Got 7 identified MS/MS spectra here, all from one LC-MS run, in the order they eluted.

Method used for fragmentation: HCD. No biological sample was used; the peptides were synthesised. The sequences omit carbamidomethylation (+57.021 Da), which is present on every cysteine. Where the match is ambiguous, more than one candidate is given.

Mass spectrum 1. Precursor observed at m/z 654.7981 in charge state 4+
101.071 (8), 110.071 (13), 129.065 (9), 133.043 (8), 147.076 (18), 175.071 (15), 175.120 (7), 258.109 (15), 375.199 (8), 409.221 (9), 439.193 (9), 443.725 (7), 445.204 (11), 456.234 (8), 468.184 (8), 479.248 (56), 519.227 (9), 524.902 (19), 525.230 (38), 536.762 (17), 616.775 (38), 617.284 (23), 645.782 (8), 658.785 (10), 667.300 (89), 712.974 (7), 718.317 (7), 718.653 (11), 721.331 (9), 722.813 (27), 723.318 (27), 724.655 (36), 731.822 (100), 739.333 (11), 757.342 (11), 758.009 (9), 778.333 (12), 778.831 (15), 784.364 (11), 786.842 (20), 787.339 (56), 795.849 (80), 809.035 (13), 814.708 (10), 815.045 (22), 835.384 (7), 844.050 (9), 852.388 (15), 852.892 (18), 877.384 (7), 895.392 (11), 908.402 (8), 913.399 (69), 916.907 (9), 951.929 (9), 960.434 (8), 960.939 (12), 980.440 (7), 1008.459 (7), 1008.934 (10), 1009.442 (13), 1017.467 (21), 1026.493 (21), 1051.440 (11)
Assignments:
| m/z | ion |
|---|---|
| 101.07 | immonium Q |
| 110.07 | immonium H |
| 133.04 | immonium C(cam) |
| 147.08 | a2 |
| 175.07 | b2 |
| 175.12 | y1 |
| 258.11 | b3-18 |
| 375.20 | y6^2+ |
| 409.22 | internal TAVH |
| 443.73 | y7^2+ |
| 445.20 | y11^3+ |
| 456.23 | y4 |
| 468.18 | internal HNSE |
| 479.25 | y8^2+ |
| 536.76 | y9^2+ |
| 616.78 | y10^2+ |
| 658.79 | y11-17^2+ |
| 667.30 | y11^2+ |
| 722.81 | y12-18^2+ |
| 723.32 | y12-17^2+ |
| 731.82 | y12^2+ |
| 757.34 | y19^3+ |
| 784.36 | b8 |
| 786.84 | y13-18^2+ |
| 787.34 | y13-17^2+ |
| 795.85 | y13^2+ |
| 814.71 | y21^3+ |
| 815.05 | y21^3+ isotope |
| 852.39 | y14^2+ |
| 852.89 | y14^2+ isotope |
| 895.39 | b9-18 |
| 908.40 | y15-17^2+ |
| 913.40 | b9 |
| 916.91 | y15^2+ |
| 951.93 | y16-17^2+ |
| 960.43 | y16^2+ |
| 960.94 | y16^2+ isotope |
| 1008.46 | b10-18 |
| 1008.93 | y17-17^2+ |
| 1009.44 | b10-17 |
| 1017.47 | y17^2+ |
| 1026.49 | b10 |
Call: SSTAVHNSEIQETCDAHHRGHSR
ID confidence: very high, 99%
Mods: only the fixed ones; Intensity explained: 77%; Bond coverage: 16 of 22

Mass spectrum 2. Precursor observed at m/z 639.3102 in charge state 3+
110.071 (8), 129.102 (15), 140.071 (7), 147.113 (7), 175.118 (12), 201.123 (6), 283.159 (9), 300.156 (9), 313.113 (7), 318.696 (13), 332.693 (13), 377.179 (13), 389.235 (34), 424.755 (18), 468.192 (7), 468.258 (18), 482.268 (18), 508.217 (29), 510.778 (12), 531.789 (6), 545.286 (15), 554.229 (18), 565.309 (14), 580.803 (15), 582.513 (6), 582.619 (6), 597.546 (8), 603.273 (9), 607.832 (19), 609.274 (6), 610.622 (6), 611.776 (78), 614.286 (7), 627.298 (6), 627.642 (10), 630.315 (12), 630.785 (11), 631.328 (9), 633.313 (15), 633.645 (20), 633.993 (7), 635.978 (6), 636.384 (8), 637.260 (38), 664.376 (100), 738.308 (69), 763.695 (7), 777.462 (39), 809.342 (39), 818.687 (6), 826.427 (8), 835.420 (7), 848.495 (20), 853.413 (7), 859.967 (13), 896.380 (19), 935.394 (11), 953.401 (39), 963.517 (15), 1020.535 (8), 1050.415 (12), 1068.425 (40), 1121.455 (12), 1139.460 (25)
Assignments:
| m/z | ion |
|---|---|
| 175.12 | y1 |
| 283.16 | b5^2+ |
| 300.16 | internal LAD |
| 332.69 | b6^2+ |
| 377.18 | y3 |
| 389.24 | b7^2+ |
| 424.76 | b8^2+ |
| 468.19 | y9-18^2+ |
| 468.26 | b4 |
| 482.27 | b9^2+ |
| 508.22 | y4 |
| 510.78 | b10^2+ |
| 545.29 | b11-18^2+ |
| 565.31 | b5 |
| 580.80 | b12-18^2+ |
| 631.33 | b13-18^2+ |
| 633.31 | p-18^3+ |
| 633.65 | p-17^3+ |
| 636.38 | a6 |
| 637.26 | y5 |
| 664.38 | b6 |
| 738.31 | y6 |
| 777.46 | b7 |
| 809.34 | y7 |
| 848.50 | b8 |
| 896.38 | y8 |
| 935.39 | y9-18 |
| 953.40 | y9 |
| 963.52 | b9 |
| 1020.54 | b10 |
| 1050.42 | y10-18 |
| 1068.43 | y10 |
| 1121.46 | y11-18 |
| 1139.46 | y11 |
Call: PRVDPVLADGSATEMSDR
ID confidence: very high, 99%
Mods: none; Intensity explained: 70%; Bond coverage: 13 of 17

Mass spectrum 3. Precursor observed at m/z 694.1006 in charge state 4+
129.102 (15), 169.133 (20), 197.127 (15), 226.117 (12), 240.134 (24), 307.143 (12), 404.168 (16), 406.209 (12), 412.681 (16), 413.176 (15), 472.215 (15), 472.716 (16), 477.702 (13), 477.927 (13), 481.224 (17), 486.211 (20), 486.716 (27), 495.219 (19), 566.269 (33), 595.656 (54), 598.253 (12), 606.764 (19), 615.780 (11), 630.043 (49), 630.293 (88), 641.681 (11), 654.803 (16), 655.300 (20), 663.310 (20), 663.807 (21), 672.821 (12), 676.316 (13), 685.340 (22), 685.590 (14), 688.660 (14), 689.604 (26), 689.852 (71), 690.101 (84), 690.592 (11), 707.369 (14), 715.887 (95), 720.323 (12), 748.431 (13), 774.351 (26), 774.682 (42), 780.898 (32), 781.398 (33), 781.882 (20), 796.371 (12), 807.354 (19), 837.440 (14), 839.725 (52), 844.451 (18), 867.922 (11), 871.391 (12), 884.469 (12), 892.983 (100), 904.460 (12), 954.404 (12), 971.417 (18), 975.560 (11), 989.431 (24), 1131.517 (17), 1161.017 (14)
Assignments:
| m/z | ion |
|---|---|
| 129.10 | y1-18 |
| 226.12 | internal PQ |
| 307.14 | y2 |
| 406.21 | y3 |
| 412.68 | b7-18^2+ |
| 413.18 | b7-17^2+ |
| 486.21 | b8-18^2+ |
| 486.72 | b8-17^2+ |
| 495.22 | b8^2+ |
| 595.66 | y16^3+ |
| 606.76 | b11-18^2+ |
| 615.78 | b11^2+ |
| 663.31 | b12-18^2+ |
| 663.81 | b12-17^2+ |
| 689.60 | p-18^4+ |
| 689.85 | p-17^4+ |
| 690.10 | p-17^4+ isotope |
| 707.37 | y12-17^2+ |
| 715.89 | y12^2+ |
| 748.43 | y6 |
| 844.45 | y15^2+ |
| 884.47 | y16-17^2+ |
| 892.98 | y16^2+ |
| 971.42 | b8-18 |
| 975.56 | y8 |
| 989.43 | b8 |
Call: QHHHQSSFPGSLPQETNLTLKVCK
ID confidence: high, 90%
Mods: only the fixed ones; Intensity explained: 48%; Bond coverage: 8 of 23

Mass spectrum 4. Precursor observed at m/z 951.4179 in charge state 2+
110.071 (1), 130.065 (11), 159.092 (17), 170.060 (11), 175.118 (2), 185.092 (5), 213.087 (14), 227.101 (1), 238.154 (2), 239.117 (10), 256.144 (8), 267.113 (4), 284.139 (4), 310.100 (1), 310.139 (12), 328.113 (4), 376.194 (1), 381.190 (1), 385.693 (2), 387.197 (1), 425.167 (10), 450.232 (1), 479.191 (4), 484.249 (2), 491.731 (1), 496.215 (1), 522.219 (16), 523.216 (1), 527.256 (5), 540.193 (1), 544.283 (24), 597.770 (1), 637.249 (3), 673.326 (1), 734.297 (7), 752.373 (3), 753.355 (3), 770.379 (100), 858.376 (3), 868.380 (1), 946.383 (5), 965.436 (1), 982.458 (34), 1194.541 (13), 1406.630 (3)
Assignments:
| m/z | ion |
|---|---|
| 159.09 | immonium W |
| 175.12 | y1 |
| 185.09 | internal PD-28 |
| 213.09 | internal PD |
| 227.10 | internal PE |
| 256.14 | a2 |
| 284.14 | b2 |
| 310.14 | internal PPD |
| 328.11 | internal DPD |
| 376.19 | y4 |
| 381.19 | b3 |
| 425.17 | internal PDPD |
| 491.73 | y10^2+ |
| 496.22 | b4 |
| 522.22 | internal PPDPD |
| 527.26 | y6-17 |
| 544.28 | y6 |
| 597.77 | y12^2+ |
| 637.25 | internal PDPDPD |
| 673.33 | y7 |
| 752.37 | y8-18 |
| 753.36 | y8-17 |
| 770.38 | y8 |
| 858.38 | y17^2+ |
| 868.38 | y9-17 |
| 965.44 | y10-17 |
| 982.46 | y10 |
| 1194.54 | y12 |
| 1406.63 | y14 |
Call: WPPDPDPDPDPEPAGGSR
ID confidence: very high, 99%
Mods: none; Intensity explained: 82%; Bond coverage: 11 of 17

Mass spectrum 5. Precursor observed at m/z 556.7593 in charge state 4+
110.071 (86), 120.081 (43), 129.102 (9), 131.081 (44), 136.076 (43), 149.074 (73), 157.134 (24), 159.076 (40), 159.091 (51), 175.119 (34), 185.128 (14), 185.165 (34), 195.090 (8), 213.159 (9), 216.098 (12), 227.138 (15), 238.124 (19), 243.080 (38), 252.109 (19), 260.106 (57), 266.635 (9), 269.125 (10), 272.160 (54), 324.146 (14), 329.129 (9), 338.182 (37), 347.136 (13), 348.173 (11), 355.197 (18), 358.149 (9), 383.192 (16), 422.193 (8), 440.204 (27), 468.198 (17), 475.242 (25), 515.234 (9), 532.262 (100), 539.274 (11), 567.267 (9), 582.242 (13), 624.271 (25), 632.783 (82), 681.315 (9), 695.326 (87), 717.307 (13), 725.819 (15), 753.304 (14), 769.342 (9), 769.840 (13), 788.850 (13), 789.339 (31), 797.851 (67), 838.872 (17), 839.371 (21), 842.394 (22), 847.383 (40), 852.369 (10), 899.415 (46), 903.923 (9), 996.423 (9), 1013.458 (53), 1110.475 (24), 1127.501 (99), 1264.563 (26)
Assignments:
| m/z | ion |
|---|---|
| 110.07 | immonium H |
| 120.08 | immonium F |
| 131.08 | internal SA-28 |
| 136.08 | immonium Y |
| 157.13 | internal AL-28 |
| 159.08 | internal SA |
| 159.09 | immonium W |
| 175.12 | y1 |
| 185.13 | internal AL |
| 185.17 | internal LV-28 |
| 213.16 | internal LV |
| 216.10 | internal QS |
| 238.12 | y3^2+ |
| 243.08 | b2-17 |
| 252.11 | internal HN |
| 260.11 | b2 |
| 266.64 | y4^2+ |
| 272.16 | internal SAL |
| 324.15 | internal WH |
| 329.13 | b3-18 |
| 338.18 | y2 |
| 347.14 | b3 |
| 358.15 | internal YGH |
| 422.19 | y10^3+ |
| 468.20 | internal GSWH |
| 475.24 | y3 |
| 515.23 | y4-17 |
| 532.26 | y4 |
| 624.27 | y10-17^2+ |
| 632.78 | y10^2+ |
| 695.33 | y5 |
| 717.31 | y11-17^2+ |
| 725.82 | y11^2+ |
| 769.34 | y12^2+ |
| 769.84 | y12^2+ isotope |
| 788.85 | y13-18^2+ |
| 789.34 | y13-17^2+ |
| 797.85 | y13^2+ |
| 838.87 | y14-17^2+ |
| 839.37 | y14-17^2+ isotope |
| 842.39 | y6 |
| 847.38 | y14^2+ |
| 899.42 | y7 |
| 903.92 | y15^2+ |
| 996.42 | y8-17 |
| 1013.46 | y8 |
| 1110.48 | y9-17 |
| 1127.50 | y9 |
| 1264.56 | y10 |
Call: MQSALVGSWHNNGFYGHYR
ID confidence: very high, 99%
Mods: none; Intensity explained: 86%; Bond coverage: 17 of 18

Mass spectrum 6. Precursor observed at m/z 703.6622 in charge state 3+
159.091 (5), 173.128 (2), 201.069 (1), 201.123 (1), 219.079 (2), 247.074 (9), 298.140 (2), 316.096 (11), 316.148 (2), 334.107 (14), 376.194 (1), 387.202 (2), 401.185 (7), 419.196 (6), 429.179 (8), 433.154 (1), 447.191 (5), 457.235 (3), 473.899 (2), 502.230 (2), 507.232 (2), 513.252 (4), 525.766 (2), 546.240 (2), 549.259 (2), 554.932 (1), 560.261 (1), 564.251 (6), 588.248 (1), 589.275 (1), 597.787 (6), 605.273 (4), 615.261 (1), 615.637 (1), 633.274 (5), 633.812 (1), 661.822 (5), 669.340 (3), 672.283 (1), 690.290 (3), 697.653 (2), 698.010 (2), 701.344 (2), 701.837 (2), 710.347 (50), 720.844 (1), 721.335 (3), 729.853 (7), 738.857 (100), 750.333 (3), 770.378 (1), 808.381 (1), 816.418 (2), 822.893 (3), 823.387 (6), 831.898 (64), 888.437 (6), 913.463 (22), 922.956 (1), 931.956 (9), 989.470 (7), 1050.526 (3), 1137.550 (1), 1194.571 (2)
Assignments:
| m/z | ion |
|---|---|
| 159.09 | immonium W |
| 173.13 | internal SL-28 |
| 201.12 | internal SL |
| 219.08 | a2 |
| 247.07 | b2 |
| 298.14 | internal DSL-18 |
| 316.10 | b3-18 |
| 316.15 | internal DSL |
| 334.11 | b3 |
| 376.19 | y3 |
| 387.20 | internal SLW |
| 419.20 | a4 |
| 429.18 | b4-18 |
| 447.19 | b4 |
| 457.24 | y8^2+ |
| 502.23 | internal DSLW |
| 507.23 | internal PGAGSH |
| 513.25 | y4 |
| 525.77 | y9^2+ |
| 589.28 | y11-17^2+ |
| 597.79 | y11^2+ |
| 605.27 | a5 |
| 615.26 | b5-18 |
| 633.27 | b5 |
| 661.82 | y13^2+ |
| 669.34 | y6 |
| 672.28 | b6-18 |
| 690.29 | b6 |
| 697.65 | p-18^3+ |
| 701.34 | y14-18^2+ |
| 701.84 | y14-17^2+ |
| 710.35 | y14^2+ |
| 729.85 | y15-18^2+ |
| 738.86 | y15^2+ |
| 816.42 | y7 |
| 822.89 | y16-18^2+ |
| 823.39 | y16-17^2+ |
| 831.90 | y16^2+ |
| 888.44 | y17^2+ |
| 913.46 | y8 |
| 922.96 | y18-18^2+ |
| 931.96 | y18^2+ |
| 989.47 | y19^2+ |
| 1050.53 | y9 |
| 1137.55 | y10 |
| 1194.57 | y11 |
Call: MDSLWGPGAGSHPFGVHNSR
ID confidence: very high, 99%
Mods: none; Intensity explained: 91%; Bond coverage: 15 of 19

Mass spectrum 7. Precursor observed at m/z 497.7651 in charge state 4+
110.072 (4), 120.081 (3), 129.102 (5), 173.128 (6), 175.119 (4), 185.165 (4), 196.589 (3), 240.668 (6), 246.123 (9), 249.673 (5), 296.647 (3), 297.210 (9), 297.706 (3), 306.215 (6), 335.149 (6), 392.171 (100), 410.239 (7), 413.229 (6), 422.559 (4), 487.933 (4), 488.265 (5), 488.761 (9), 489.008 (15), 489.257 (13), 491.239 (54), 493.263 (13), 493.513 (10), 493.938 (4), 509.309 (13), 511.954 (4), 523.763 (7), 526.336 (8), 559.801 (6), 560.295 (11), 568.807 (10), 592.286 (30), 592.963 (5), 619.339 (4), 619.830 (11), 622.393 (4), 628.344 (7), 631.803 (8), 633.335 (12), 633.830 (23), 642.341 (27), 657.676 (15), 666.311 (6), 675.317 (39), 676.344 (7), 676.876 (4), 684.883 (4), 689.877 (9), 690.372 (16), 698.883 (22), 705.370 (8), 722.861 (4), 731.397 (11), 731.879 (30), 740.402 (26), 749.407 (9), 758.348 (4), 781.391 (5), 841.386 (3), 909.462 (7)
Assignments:
| m/z | ion |
|---|---|
| 110.07 | immonium H |
| 120.08 | immonium F |
| 175.12 | y1 |
| 196.59 | y3^2+ |
| 246.12 | y4^2+ |
| 296.65 | y5^2+ |
| 335.15 | y2 |
| 392.17 | y3 |
| 410.24 | b4-17 |
| 491.24 | y4 |
| 493.26 | p-18^4+ |
| 493.51 | p-17^4+ |
| 509.31 | b5-17 |
| 523.76 | y9^2+ |
| 526.34 | b5 |
| 559.80 | b11-18^2+ |
| 560.30 | b11-17^2+ |
| 568.81 | b11^2+ |
| 592.29 | y5 |
| 622.39 | b6-17 |
| 631.80 | y11^2+ |
| 633.34 | b12-18^2+ |
| 633.83 | b12-17^2+ |
| 642.34 | b12^2+ |
| 666.31 | y12-18^2+ |
| 675.32 | y12^2+ |
| 689.88 | b13-18^2+ |
| 690.37 | b13-17^2+ |
| 698.88 | b13^2+ |
| 705.37 | y6 |
| 740.40 | b14-18^2+ |
| 749.41 | b14^2+ |
| 781.39 | y14^2+ |
| 909.46 | y8 |
Call: QGKIVLSSEHGFLTVGCR
ID confidence: very high, 99%
Mods: only the fixed ones; Intensity explained: 70%; Bond coverage: 13 of 17